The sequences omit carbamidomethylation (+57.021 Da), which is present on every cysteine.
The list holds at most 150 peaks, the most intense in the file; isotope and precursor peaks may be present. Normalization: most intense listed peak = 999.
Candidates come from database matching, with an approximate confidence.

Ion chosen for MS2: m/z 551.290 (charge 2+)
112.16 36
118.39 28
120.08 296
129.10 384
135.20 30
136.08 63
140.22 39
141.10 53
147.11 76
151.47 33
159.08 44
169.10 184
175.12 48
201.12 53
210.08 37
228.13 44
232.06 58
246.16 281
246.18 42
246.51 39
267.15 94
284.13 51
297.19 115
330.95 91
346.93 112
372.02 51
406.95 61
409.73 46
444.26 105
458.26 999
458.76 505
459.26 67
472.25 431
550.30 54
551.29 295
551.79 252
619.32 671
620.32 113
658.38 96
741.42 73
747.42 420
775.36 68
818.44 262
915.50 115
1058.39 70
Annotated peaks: y1 +R at 175.12; y2 +A at 246.16; y4 +PE at 472.25; y5 +F at 619.32; y6 +K at 747.42; y7++ +A at 409.73; y8 +P at 915.50; y8++ at 458.26; b3 +ADP at 284.13; a2 at 159.08; precursor++ at 551.29; internal PA-CO at 141.10; internal PA at 169.10; internal PAK at 297.19; internal PAKF at 444.26; imm(F) at 120.08; y8++ isotope at 458.76; y8++ 2nd isotope at 459.26; precursor++ isotope at 551.79; y5 isotope at 620.32
Suggested sequence: ADPAKFPEAR [confident]
Modifications: none | Chemical formula: C49H76N14O15 | Calculated mass: 1100.5615 Da | Share of listed intensity explained: 72% | Cleavages seen: 7 of 9 | Protein match: Large ribosomal subunit protein uL15m (MRPL15, Q9P015) | Residues: 224-233 | Taxon: Homo sapiens | Stretches of unproven order: A1-D2, P7-E8

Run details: The origin of the sample is Homo sapiens. Dissociation method: HCD.